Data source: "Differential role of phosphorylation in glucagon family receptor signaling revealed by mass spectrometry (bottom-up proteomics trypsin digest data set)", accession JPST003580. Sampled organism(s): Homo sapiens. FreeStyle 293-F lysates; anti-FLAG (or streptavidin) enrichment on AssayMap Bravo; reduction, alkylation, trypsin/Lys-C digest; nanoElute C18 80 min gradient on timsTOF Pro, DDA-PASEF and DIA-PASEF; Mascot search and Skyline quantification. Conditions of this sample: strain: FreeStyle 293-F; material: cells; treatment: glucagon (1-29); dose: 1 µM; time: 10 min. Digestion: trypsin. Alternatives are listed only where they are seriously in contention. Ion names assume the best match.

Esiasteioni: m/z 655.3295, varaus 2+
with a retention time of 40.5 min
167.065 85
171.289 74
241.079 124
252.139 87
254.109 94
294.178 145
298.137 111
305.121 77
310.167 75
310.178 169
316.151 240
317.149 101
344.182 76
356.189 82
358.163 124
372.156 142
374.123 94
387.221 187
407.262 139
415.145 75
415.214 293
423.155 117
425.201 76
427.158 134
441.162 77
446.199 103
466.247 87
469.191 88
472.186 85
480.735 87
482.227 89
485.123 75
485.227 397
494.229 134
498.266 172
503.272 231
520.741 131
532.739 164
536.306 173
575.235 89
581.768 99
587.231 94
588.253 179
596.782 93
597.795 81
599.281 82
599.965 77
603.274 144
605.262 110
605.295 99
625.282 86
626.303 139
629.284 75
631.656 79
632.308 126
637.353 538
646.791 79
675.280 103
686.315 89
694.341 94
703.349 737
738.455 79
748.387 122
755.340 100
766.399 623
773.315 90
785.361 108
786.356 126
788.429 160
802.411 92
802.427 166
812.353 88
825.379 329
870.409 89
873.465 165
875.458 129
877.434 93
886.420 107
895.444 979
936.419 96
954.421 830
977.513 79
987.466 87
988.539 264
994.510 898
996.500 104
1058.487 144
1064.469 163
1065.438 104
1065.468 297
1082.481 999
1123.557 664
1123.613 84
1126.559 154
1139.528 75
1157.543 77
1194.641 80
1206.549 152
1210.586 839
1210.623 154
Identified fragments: y2 294.178, b3-H2O 298.137, y5-H2O(2+) 310.178, b3 316.151, internal-TEI 344.182, internal-EVE 358.163, a4 387.221, y3 407.262, b4 415.214, y4 536.306, y10-H2O(2+) 596.782, y5 637.353, y6-H2O 748.387, y6 766.399, y7-H2O 877.434, y7 895.444, y8 994.510, y9 1123.557, y10 1210.586
Possible peptides:
* VSEVEETEIFK (prob. 99%)
Chemical formula: C58H92N12O22; Mass error: -0.4 ppm; Intensity explained: 36%; Bonds covered: 9 of 10; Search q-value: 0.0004; Protein match: Exportin-1 (XPO1, O14980); Residues: 357-367; Measured neutral mass: 1308.644 Da; Specificity: one end was not made by the enzyme